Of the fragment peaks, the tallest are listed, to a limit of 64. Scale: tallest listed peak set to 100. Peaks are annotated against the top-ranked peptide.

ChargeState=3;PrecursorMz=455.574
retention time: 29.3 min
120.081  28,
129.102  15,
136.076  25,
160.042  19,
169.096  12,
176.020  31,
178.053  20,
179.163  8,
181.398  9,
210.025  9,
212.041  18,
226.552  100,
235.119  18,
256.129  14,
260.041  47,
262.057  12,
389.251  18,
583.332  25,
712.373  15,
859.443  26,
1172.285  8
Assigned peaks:
389.25 y3 +ITR
583.33 y5 +GH
712.37 y6 +E
859.44 y7 +F
235.12 b2 +HP
256.13 internal-PAS
120.08 F immonium
Top hit: HPASIFEGHITR
Conf.: 0.90
Could also be: none in contention
Modifications: none
Elemental formula: C61H93N19O17
Calculated monoisotopic mass: 1363.6997 Da
Bonds covered: 5 of 11

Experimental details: Sample: Fervidobacterium changbaicum. Recorded for this sample: strain: CBS-1; genome: CP026721. The protease used was trypsin. Which instrument? Orbitrap Exploris 480.